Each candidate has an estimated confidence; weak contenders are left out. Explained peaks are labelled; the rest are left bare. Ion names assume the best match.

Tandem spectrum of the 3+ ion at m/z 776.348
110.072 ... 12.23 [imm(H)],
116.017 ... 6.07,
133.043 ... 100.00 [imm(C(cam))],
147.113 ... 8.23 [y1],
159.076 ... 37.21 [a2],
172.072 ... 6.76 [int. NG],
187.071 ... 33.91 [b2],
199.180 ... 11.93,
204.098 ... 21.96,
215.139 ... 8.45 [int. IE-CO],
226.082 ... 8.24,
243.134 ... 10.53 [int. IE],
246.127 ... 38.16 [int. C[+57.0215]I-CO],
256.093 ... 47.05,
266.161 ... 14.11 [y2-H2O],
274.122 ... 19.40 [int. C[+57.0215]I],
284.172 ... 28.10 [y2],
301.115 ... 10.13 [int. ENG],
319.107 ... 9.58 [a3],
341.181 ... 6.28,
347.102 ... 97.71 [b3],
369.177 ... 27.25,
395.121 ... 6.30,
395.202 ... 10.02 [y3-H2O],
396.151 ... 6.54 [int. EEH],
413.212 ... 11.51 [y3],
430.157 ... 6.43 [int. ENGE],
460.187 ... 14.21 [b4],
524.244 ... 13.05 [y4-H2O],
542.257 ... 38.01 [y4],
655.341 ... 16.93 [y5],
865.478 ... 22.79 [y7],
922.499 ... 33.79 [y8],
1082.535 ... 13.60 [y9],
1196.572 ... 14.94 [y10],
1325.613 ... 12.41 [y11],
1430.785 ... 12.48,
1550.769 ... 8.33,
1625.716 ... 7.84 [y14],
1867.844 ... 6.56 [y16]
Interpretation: DAC[+57.0215]IIENGEENC[+57.0215]GPLIEEHK (99%)
Share of listed intensity explained: 81%
Bonds covered: 14 of 19
Protein: Cytochrome c oxidase copper chaperone (SFRICE_022605, A0A2H1WXW4)
Residues: 41-60
Protein's organism: Spodoptera frugiperda
Precursor neutral mass: 2326.022 Da
Residues whose order the peaks leave open: D1-A2, I5-E6, N7-E9, P14-L15

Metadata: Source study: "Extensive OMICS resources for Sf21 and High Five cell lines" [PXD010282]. The study covers Spodoptera frugiperda and Trichoplusia ni. Experimental condition: strain: Sf21; material: cells; extract: tryptic peptides, high pH reversed-phase prefractionated; method: MaxQuant Andromeda peak list, HCD FTMS. The proteins had been digested by trypsin. Peaks come from MaxQuant's processed lists, in which most multiply charged fragments are given as 1+.